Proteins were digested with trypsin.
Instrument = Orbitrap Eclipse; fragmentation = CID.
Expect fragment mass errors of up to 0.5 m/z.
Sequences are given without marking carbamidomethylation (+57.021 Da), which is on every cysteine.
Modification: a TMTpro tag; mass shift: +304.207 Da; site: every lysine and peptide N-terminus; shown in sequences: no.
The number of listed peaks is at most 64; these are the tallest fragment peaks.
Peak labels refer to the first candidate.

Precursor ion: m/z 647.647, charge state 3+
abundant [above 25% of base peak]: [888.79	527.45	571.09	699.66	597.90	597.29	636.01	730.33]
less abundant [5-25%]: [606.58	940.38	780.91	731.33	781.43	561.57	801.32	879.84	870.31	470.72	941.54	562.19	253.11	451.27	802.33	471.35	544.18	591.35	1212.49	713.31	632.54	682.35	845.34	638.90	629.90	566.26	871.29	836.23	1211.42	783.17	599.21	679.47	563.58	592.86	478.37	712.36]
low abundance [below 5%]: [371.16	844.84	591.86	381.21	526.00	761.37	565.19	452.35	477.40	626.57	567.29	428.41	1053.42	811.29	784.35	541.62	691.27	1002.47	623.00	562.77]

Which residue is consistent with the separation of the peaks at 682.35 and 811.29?
Spacing 128.94 -> glutamate (E), residue mass 129.04.

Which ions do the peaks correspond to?
253.11 y_2 +SF; 381.21 y_3 +Q; 544.18 y_4 +Y; 730.33 y_5 +W; 801.32 y_6 +A; 682.35 b_3 +FTE; 811.29 b_4 +E; 940.38 b_5 +E; 470.72 b_5++; 1053.42 b_6 +L; 527.45 b_6++; 571.09 b_7++ +S; 606.58 b_8++ +A; 699.66 b_9++ +W; 780.91 b_10++ +Y; 888.79 b_12++ +QS; 712.36 y_5-H2O; 713.31 y_5-NH3; 870.31 y_7-H2O; 597.29 b_8-H2O++; 941.54 b_5 13C

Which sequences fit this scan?
FTEEELSAWYQSF
Confidence in the match: firm

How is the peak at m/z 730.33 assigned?
That peak, m/z 730.33, is y_5: the last 5 residues (WYQSF), charge 1+.